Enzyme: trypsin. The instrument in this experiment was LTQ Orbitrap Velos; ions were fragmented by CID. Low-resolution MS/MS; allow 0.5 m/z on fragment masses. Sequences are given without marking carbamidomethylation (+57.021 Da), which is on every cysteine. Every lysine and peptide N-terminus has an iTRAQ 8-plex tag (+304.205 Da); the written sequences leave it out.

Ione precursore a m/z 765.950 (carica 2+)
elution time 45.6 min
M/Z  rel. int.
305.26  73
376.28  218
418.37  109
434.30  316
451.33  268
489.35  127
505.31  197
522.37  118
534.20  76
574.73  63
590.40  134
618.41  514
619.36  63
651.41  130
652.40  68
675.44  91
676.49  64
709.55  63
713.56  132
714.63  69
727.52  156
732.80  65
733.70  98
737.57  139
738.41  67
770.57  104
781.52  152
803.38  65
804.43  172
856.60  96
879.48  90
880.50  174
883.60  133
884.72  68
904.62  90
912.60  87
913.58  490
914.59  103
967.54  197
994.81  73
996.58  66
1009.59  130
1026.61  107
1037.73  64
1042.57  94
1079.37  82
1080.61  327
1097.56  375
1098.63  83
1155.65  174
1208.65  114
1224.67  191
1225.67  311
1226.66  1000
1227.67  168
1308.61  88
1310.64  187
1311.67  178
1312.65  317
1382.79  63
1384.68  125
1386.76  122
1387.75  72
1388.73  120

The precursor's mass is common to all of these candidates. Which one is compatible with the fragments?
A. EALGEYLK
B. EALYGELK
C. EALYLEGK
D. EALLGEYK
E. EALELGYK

A, namely EALGEYLK. b and y ion matches: 13 for A, 10 for B, 9 for C, 8 for D and 8 for E.

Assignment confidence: 0.98
Peaks accounted for:
b1 434.30
y1 451.33
b2 505.31
a3 590.40
b3 618.41
b3 iso1 619.36
b4 675.44
y3-H2O 709.55
y3 727.52
b5 804.43
y4 856.60
y5 913.58
y5 iso1 914.59
b6 967.54
y6-NH3 1009.59
y6 1026.61
b7 1080.61
y7 1097.56
y7 iso1 1098.63